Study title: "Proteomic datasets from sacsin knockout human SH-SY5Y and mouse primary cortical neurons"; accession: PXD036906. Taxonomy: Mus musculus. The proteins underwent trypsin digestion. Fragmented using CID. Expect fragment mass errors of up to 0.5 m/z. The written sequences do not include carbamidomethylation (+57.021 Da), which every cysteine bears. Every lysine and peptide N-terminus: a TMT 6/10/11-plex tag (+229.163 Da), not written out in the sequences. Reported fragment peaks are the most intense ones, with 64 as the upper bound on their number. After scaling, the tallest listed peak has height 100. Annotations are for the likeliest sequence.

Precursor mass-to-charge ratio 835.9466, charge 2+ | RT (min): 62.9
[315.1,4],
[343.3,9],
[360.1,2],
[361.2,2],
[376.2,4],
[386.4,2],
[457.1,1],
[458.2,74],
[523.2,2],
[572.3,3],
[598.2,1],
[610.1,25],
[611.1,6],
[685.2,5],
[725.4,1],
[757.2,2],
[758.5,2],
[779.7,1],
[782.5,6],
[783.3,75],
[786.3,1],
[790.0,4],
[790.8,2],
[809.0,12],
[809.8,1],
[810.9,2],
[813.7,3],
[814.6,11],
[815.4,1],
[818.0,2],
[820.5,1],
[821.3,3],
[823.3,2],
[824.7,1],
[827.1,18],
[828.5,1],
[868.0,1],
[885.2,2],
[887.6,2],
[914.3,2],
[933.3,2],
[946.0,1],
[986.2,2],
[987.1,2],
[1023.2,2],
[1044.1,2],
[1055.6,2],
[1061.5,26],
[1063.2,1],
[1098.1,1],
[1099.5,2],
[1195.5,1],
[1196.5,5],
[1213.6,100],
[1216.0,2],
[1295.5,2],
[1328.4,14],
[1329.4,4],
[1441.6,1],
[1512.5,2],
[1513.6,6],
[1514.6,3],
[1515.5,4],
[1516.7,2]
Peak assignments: y1 +K 376.2 | y2 +F 523.2 | y3 +S 610.1 | y7 1099.5 | y8 +N 1213.6 | y9 +N[Deamidated] 1328.4 | b1 +I 343.3 | b2 +N[Deamidated] 458.2 | b3 +N 572.3 | b4 +I 685.2 | b7 +TCD 1061.5 | y8-NH3 1196.5 | a1 315.1 | prec-H2O++ 827.1 | y3 isotope 611.1 | y9 isotope 1329.4
Likeliest peptide: IN[Deamidated]NITCDSFK
How sure: 0.95
Modified residues: deamidation on N2
Chemical formula: C67[13C]8H121N15[15N]2O23S
Calculated monoisotopic mass: 1669.8751 Da
Explained intensity: 61%
Bonds covered: 7 of 9
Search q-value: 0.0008
Observed mass: 1669.879 Da
Residues whose order the peaks leave open: T5-D7